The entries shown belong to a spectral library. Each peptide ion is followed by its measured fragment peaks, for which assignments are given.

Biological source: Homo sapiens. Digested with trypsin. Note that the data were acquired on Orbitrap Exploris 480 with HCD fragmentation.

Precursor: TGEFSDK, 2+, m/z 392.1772
110.071 <11>
113.071 <13>
115.050 <8>
119.081 <13>
120.080 <35> [imm. F]
129.102 <50> [y1-H2O+]
130.086 <25> [y1-NH3+]
131.081 <55> [a2+]
141.065 <13> [b2-H2O+]
147.112 <47> [y1+]
158.091 <8>
159.076 <77> [b2+]
175.118 <23>
187.070 <21> [int GE]
207.112 <7> [int FS-CO]
226.116 <8>
231.114 <9>
235.106 <7> [int FS]
244.128 <7> [y2-H2O+]
249.123 <7>
262.139 <50> [y2+]
270.109 <7> [b3-H2O+]
288.117 <14> [b3+]
288.202 <13>
303.175 <11>
332.123 <7>
344.198 <10>
349.170 <70> [y3+]
366.171 <10>
408.719 <10>
428.248 <10>
473.238 <17>
478.229 <9> [y4-H2O+]
496.238 <71> [y4+]
528.756 <20>
537.269 <8>
607.268 <20> [y5-H2O+]
625.281 <33> [y5+]
664.289 <9> [y6-H2O+]
682.301 <100> [y6+]
Est. probability: 99%

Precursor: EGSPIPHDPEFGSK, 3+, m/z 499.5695
110.070 <20> [imm. H]
120.080 <78> [imm. F]
129.102 <82> [y1-H2O+]
130.085 <19> [y1-NH3+]
136.075 <22>
147.112 <27> [y1+]
166.061 <17>
169.060 <16> [b2-H2O+]
183.148 <59> [int PI-CO]
185.091 <9> [int SP]
207.123 <12> [int PH-CO]
211.143 <10> [int PI]
219.148 <47>
228.097 <9>
234.144 <9> [y2+]
235.118 <47> [int PH]
247.142 <9>
253.092 <19> [int HD]
256.090 <9> [b3-H2O+]
258.143 <9>
280.643 <14>
291.165 <13> [y3+]
307.138 <14>
325.148 <8>
332.666 <12> [y6++]
335.131 <12>
350.144 <27> [int PHD]
408.537 <11> [y11+++]
438.232 <31> [y4+]
458.709 <56> [y8++]
463.701 <9>
507.235 <100> [y9++]
576.232 <8>
622.316 <13>
664.327 <86> [y6+]
720.363 <14>
751.358 <38>
779.351 <42> [y7+]
916.409 <16> [y8+]
1013.461 <33> [y9+]
Est. probability: 99%

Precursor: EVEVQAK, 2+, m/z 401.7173
110.071 <2>
120.080 <1>
129.065 <1>
129.102 <13> [y1-H2O+]
130.049 <2>
130.086 <7> [y1-NH3+]
138.091 <4>
147.112 <16> [y1+]
155.118 <4>
156.101 <3>
175.118 <2>
182.092 <3>
183.112 <100>
187.107 <2>
200.102 <3> [int QA]
200.138 <4> [y2-H2O+]
201.123 <38> [a2+]
211.107 <21> [b2-H2O+]
218.149 <25> [y2+]
228.134 <7> [int VQ]
229.117 <6> [b2+]
295.150 <2>
299.169 <2> [int VQA]
310.186 <1>
312.156 <2>
327.166 <2>
328.197 <14> [y3-H2O+]
329.180 <24> [y3-NH3+]
339.165 <13> [int EVQ-H2O]
340.148 <6> [b3-H2O+]
346.207 <14> [y3+]
357.175 <8> [int EVQ]
428.212 <1> [int EVQA]
445.275 <21> [y4+]
492.242 <2>
539.280 <2>
556.306 <20> [y5-H2O+]
574.317 <35> [y5+]
589.287 <3>
673.384 <2> [y6+]
Est. probability: 99%

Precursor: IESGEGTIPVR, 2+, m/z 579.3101
110.071 <33>
120.081 <21>
129.102 <100>
130.086 <36>
136.075 <18>
147.112 <44>
175.119 <27> [y1+]
185.164 <36>
199.107 <22>
201.123 <7>
213.160 <8>
215.139 <46> [a2+]
227.102 <10>
234.145 <22>
240.134 <9>
243.133 <28> [b2+]
245.075 <8>
258.144 <13>
342.128 <8>
354.215 <8> [y3-NH3+]
371.239 <23> [y3+]
480.766 <16>
604.308 <13>
618.161 <10>
623.268 <11>
636.310 <15>
642.394 <30> [y6+]
730.871 <7>
751.365 <12>
755.353 <14>
765.353 <9>
810.872 <8>
819.883 <11>
828.460 <16> [y8+]
879.461 <9>
899.458 <10>
915.487 <81> [y9+]
937.428 <8>
1036.518 <8>
1044.527 <18> [y10+]
Est. probability: 99%